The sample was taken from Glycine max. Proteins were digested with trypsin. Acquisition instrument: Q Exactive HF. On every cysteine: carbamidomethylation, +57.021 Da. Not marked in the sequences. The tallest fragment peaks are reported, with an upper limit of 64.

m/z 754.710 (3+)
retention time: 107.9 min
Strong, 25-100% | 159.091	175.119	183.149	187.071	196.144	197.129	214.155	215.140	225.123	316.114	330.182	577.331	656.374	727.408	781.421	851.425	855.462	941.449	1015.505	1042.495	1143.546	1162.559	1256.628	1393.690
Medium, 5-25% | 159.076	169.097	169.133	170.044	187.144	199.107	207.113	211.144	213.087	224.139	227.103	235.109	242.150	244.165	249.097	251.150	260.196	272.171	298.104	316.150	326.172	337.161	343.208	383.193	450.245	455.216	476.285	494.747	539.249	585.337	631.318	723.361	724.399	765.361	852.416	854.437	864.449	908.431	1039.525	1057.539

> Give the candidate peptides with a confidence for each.
  QLGEELAQHLTTCGFTSTLR 99%

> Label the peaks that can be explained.
- 175.12: y1
- 476.29: y4
- 577.33: y5
- 724.40: y6
- 781.42: y7
- 941.45: y8
- 1042.50: y9
- 1143.55: y10
- 1256.63: y11
- 1393.69: y12
- 242.15: b2
- 224.14: b2-H2O
- 225.12: b2-NH3
- 539.25: b5-H2O
- 723.36: b7-H2O
- 851.43: b8-H2O
- 852.42: b8-NH3
- 494.75: b9-H2O++
- 214.16: a2
- 298.10: internal-GEE-H2O
- 316.11: internal-GEE
- 337.16: internal-AQH
- 450.25: internal-LAQH
Likely co-fragmented peptide: FSLFCQAALEAPR (2+), giving b2 235.11, y2 272.17, y3 343.21, y5 585.34, y6 656.37, y7 727.41, y9 1015.51